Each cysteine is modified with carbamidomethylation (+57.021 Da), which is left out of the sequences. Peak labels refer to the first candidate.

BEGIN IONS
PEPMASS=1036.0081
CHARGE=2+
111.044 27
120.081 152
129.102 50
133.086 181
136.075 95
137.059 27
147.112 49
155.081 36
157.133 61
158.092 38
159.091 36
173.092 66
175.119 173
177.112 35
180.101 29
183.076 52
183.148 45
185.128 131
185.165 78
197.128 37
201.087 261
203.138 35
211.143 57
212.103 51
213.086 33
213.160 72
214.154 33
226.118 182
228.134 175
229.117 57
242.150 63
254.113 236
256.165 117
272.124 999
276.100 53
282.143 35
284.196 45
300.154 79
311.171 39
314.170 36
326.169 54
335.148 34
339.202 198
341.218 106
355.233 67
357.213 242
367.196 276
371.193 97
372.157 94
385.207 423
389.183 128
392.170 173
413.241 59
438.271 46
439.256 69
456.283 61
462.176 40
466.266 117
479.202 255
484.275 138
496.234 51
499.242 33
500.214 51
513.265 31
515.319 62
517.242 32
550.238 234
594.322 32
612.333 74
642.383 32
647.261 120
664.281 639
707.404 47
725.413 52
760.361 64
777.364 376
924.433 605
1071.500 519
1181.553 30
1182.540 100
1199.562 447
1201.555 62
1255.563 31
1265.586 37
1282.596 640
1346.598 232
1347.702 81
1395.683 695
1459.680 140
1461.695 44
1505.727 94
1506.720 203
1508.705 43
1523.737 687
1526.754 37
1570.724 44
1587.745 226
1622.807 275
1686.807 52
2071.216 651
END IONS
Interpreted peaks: 120.08 = imm(F), 157.13 = int. AL-CO, 158.09 = y1-NH3+, 173.09 = a2+, 175.12 = y1+, 183.08 = b2-H2O+, 185.13 = int. AL, 185.17 = int. LV-CO, 201.09 = b2+, 213.16 = int. LV, 214.15 = int. QL-CO, 228.13 = int. VQ, 242.15 = int. QL, 254.11 = b3-H2O+, 256.17 = int. AAL, 272.12 = b3+, 276.10 = int. M[Oxidation]Q, 284.20 = int. ALV, 335.15 = y2+, 341.22 = int. LVQ, 355.23 = int. AALV, 357.21 = a4+, 367.20 = b4-H2O+, 385.21 = b4+, 389.18 = int. QLM[Oxidation], 392.17 = y3+, 456.28 = a5+, 462.18 = y4-NH3+, 466.27 = b5-H2O+, 479.20 = y4+, 484.28 = b5+, 517.24 = int. QLM[Oxidation]Q, 550.24 = y5+, 594.32 = b6-H2O+, 612.33 = b6+, 647.26 = y6-NH3+, 664.28 = y6+, 707.40 = b7-H2O+, 725.41 = b7+, 777.36 = y7+, 924.43 = y8+, 1071.50 = y9+, 1181.55 = y10-H2O+, 1182.54 = y10-NH3+, 1199.56 = y10+, 1282.60 = y11-CH4SO+, 1346.60 = y11+, 1395.68 = y12-CH4SO+, 1459.68 = y12+, 1523.74 = y13-CH4SO+, 1570.72 = y13-NH3+, 1587.75 = y13+, 1622.81 = y14-CH4SO+, 1686.81 = y14+
Putative IDs:
1. EAALVQLM[Oxidation]QFFINASGCR - 99%
Chemical formula: C90H143N25O27S2
Calculated mass: 2070.0027 Da
Intensity explained: 76%
Order not shown by the fragments: E1-A2

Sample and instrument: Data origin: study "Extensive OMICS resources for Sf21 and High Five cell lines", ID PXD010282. Organisms in this study: Spodoptera frugiperda and Trichoplusia ni. Recorded for this sample: strain: Sf21; material: cells; extract: tryptic peptides, high pH reversed-phase prefractionated; method: MaxQuant Andromeda peak list, HCD FTMS. enzyme=trypsin. Fragment m/z values are singly charged equivalents where a charge could be assigned, and as recorded otherwise.